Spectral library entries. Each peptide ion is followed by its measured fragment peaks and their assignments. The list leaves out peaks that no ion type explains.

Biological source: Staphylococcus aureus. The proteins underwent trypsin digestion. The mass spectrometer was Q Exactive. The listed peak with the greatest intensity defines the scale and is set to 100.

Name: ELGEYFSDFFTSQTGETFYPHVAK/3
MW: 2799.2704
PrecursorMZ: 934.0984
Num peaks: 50
120.081 30 imm F
136.075 21 imm Y
187.071 59 int. GE
215.138 64 a2
216.097 5 int. SQ
218.149 15 y2
225.123 25 b2-H2O
235.118 22 int. PH
243.133 14 b2
249.122 7 int. FT
282.144 5 b3-H2O
283.143 11 int. YF-CO
293.112 7 int. EY
300.154 12 b3
311.138 7 int. YF
317.217 12 y3
332.123 7 int. GEY-H2O
334.187 9 int. PHV
350.134 48 int. GEY
405.224 6 int. PHVA
411.187 35 b4-H2O
429.197 9 b4
454.276 11 y4
497.202 12 int. GEYF
513.197 6 int. YFSD
551.328 100 y5
574.249 17 b5-H2O
714.391 34 y6
721.317 7 b6-H2O
739.327 5 b6
861.460 18 y7
941.387 6 b8
962.507 27 y8
1070.448 5 b9-H2O
1088.449 8 b9
1091.551 11 y9
1148.572 49 y10
1231.604 5 y11-H2O
1249.619 40 y11
1279.578 7 y22²⁺
1360.649 7 y12-NH3
1377.676 11 y12
1464.707 25 y13
1565.753 27 y14
1712.827 17 y15
1859.903 5 y16
1974.917 5 y17
2061.955 10 y18
2209.023 12 y19
2372.090 10 y20
Reliability: firm

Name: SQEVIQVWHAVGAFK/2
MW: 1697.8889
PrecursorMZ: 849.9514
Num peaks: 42
120.081 7 imm F
129.102 9 y1-H2O
147.112 10 y1
199.071 11 b2-NH3
216.098 64 b2
242.150 9 int. IQ
294.181 21 y2
324.145 6 int. WH
327.130 7 b3-H2O
341.217 6 int. VIQ
345.140 94 b3
357.176 10 int. QEV
365.217 7 y3
395.183 6 int. WHA
416.214 13 a4
422.239 21 y4
426.197 9 b4-H2O
444.208 56 b4
470.263 5 int. QEVI
521.307 20 y5
539.283 6 b5-H2O
557.292 14 b5
571.809 9 y10²⁺
592.344 35 y6
628.349 13 y11²⁺
667.336 6 b6-H2O
685.350 9 b6
729.402 44 y7
733.399 7 y13-H2O²⁺
784.418 19 b7
915.483 100 y8
1014.552 52 y9
1107.562 15 b9
1125.586 29 y10-NH3
1142.611 67 y10
1178.588 7 b10
1255.694 69 y11
1277.663 16 b11
1334.690 8 b12
1354.760 8 y12
1405.725 10 b13
1483.802 28 y13
Reliability: firm

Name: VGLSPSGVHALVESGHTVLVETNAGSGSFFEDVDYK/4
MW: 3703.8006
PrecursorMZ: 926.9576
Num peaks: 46
120.081 28 imm F
129.102 8 a2
147.112 9 y1
201.123 9 int. LS
216.098 10 int. TN
258.144 8 int. GLS
270.181 14 b3
277.118 7 int. FE
310.175 46 y2
339.202 20 b4-H2O
357.212 26 b4
392.145 8 int. FED
425.202 36 y3
524.270 25 y4
639.297 40 y5
690.372 14 b21³⁺
768.340 55 y6
834.444 9 b9
915.408 100 y7
1018.562 8 b11
1062.476 59 y8
1149.506 38 y9
1188.517 8 y10-H2O
1206.525 74 y10
1293.557 23 y11
1332.576 18 y12-H2O
1350.582 66 y12
1421.625 10 y13
1527.792 9 b16
1610.823 11 b17-H2O
1628.838 20 b17
1709.898 29 b18-H2O
1727.902 32 b18
1822.974 9 b19-H2O
1840.987 76 b19
1922.042 9 b20-H2O
1940.057 87 b20
2069.100 68 b21
2152.134 43 b22-H2O
2170.146 27 b22
2266.188 12 b23-H2O
2267.174 9 b23-NH3
2284.189 29 b23
2355.232 19 b24
2626.323 16 b28-NH3
3331.590 9 y32-NH3
Reliability: firm

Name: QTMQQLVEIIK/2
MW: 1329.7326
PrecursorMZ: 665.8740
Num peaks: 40
129.102 18 y1-H2O
130.086 23 y1-NH3
147.112 51 y1
185.165 11 int. LV-CO
202.118 20 a2
212.102 35 b2-H2O
213.159 12 int. LV
229.118 15 int. VE
257.123 16 int. QQ
260.106 29 int. MQ
260.196 66 y2
342.201 30 int. LVE
343.142 20 b3-H2O
361.153 22 b3
370.207 8 int. QQL
373.280 36 y3
388.164 13 int. MQQ
455.286 14 int. LVEI
470.260 9 int. QLVE
471.201 13 b4-H2O
484.311 13 y4-H2O
489.212 16 b4
501.247 8 int. MQQL
502.323 67 y4
599.258 21 b5-H2O
601.390 69 y5
712.342 29 b6-H2O
714.474 100 y6
811.412 39 b7-H2O
825.505 40 y7-NH3
842.533 77 y7
940.453 74 b8-H2O
952.581 31 y8-H2O
953.564 56 y8-NH3
958.468 9 b8
970.590 64 y8
1053.537 42 b9-H2O
1101.632 80 y9
1166.620 15 b10-H2O
1202.674 17 y10
Reliability: firm